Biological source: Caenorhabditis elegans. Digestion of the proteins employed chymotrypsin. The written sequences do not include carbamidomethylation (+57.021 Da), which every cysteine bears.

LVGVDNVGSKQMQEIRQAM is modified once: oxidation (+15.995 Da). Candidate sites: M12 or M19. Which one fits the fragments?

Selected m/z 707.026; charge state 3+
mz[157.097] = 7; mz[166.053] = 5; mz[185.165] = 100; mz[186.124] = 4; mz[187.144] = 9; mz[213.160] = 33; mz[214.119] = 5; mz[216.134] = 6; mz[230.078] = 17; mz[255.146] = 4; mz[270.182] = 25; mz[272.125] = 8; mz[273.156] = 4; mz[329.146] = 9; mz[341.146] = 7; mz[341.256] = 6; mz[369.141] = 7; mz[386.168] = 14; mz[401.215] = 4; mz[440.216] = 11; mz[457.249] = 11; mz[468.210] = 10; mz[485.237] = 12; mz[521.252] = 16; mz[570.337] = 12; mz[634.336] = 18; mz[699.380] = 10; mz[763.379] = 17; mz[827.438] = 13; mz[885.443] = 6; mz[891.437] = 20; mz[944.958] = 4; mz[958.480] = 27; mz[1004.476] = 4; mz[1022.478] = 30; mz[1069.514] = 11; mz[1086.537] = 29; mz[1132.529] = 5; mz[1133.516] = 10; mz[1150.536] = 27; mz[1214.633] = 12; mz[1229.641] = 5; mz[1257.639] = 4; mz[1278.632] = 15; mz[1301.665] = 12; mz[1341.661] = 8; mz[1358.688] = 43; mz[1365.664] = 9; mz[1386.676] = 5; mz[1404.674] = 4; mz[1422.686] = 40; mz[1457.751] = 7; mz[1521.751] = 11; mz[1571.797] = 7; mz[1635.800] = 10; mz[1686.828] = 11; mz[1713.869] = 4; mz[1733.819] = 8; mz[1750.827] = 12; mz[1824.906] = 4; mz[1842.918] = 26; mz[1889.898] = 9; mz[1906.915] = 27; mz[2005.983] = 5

Checked against y5 at 634.336, y6 at 763.379 and y7 at 891.437: M19 fits, no fit for M12. The site is M19: LVGVDNVGSKQMQEIRQAM(+15.99).

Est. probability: 99%
Identified fragments: 185.165 is a2, 1358.688 is y12-CH4SO, 1422.686 is y12, 213.160 is b2, 1022.478 is y8, 1086.537 is y9-CH4SO, 1906.915 is y17, 1150.536 is y9, 958.480 is y8-CH4SO, 1842.918 is y17-CH4SO, 270.182 is b3, 891.437 is y7, 634.336 is y5, 763.379 is y6, 230.078 is int(DN), 521.252 is y4, 1278.632 is y10, 386.168 is int(GVDN), 827.438 is y7-CH4SO, 1750.827 is y15, 1214.633 is y10-CH4SO, 1301.665 is y11-CH4SO, 570.337 is y5-CH4SO, 1686.828 is y15-CH4SO, 1521.751 is y13, 699.380 is y6-CH4SO, 1635.800 is y14, 1133.516 is y9-NH3, 329.146 is int(VDN), 1365.664 is y11, 1889.898 is y17-NH3, 272.125 is int(GVD), 1571.797 is y14-CH4SO, 157.097 is int(VG), 1457.751 is y13-CH4SO, 216.134 is int(SK), 166.053 is y1, 2005.983 is y18, 214.119 is int(NV), 1132.529 is y9-H2O, 186.124 is int(NV-CO), 1004.476 is y8-H2O, 273.156 is int(GSK), 1404.674 is y12-H2O, 255.146 is int(GSK-H2O), 944.958 is y17-H2O 2+, 401.215 is int(GSKQ)